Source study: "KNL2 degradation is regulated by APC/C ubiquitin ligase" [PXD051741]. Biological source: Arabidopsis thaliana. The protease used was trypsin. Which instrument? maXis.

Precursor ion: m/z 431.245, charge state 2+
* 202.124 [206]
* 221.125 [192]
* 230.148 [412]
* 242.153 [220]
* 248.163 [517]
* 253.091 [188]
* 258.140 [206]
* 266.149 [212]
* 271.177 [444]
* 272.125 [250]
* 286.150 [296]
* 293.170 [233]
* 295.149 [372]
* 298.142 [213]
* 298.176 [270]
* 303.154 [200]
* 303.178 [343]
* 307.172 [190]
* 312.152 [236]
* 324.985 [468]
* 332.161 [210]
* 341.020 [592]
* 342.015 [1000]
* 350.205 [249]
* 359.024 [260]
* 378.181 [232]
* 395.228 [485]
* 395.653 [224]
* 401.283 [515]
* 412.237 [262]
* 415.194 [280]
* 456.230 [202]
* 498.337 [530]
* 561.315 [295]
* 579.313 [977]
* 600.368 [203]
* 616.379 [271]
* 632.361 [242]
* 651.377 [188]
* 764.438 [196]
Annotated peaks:
248.163: y2+
395.228: y3+
579.313: y5+
764.438: y7+
230.148: y2-H2O+
266.149: b3-NH3+
332.161: internal PSF
Proposed peptide: PGKPSFTK
Confidence: fairly confident, 95%
PTMs: none
Chemical formula: C40H64N10O11
Explained intensity: 23%
Bonds covered: 4 of 7
Observed mass: 860.475 Da
Residues whose order the peaks leave open: G2-K3, P4-S5, T7-K8